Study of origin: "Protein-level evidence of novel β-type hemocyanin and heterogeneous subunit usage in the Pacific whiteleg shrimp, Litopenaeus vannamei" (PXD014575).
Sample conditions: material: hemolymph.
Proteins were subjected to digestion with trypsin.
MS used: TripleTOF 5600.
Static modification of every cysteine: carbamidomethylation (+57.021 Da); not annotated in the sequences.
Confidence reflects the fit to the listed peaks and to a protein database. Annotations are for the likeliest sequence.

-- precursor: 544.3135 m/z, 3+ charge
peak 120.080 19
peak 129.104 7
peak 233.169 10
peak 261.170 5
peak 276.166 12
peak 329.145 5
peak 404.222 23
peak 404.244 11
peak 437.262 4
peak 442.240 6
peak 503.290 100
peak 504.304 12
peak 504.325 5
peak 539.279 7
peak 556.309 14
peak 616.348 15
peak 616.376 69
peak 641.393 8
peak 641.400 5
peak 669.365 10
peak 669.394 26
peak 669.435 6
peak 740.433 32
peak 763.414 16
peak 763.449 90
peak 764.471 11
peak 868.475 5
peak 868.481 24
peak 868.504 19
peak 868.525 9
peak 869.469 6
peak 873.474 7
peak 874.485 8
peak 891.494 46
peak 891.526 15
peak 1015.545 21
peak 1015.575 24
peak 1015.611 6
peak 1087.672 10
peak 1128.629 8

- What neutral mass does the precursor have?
  That works out to 1629.919 Da: (m/z − 1.00728) × 3.

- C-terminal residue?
  That is arginine (R).

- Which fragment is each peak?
    276.166 y2
  404.222 y3
  503.290 y4
  616.376 y5
  763.449 y6
  891.494 y7
  556.309 b5
  669.394 b6
  740.433 b7
  868.481 b8
  1015.545 b9
  1128.629 b10
  874.485 y7-NH3
  539.279 b5-NH3
  641.393 a6
  329.145 internal VDN
  120.080 imm F

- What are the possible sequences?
  VKVDNIAQFIVQTR - 99%

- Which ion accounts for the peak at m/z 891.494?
  m/z 891.494 is identified as y7, representing the last 7 residues (QFIVQTR), charge 1+.

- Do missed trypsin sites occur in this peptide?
  Yes, 1: after K2.

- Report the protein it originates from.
  Plexin-A4 (C7M84_004198, A0A3R7QT60), residues 804 to 817.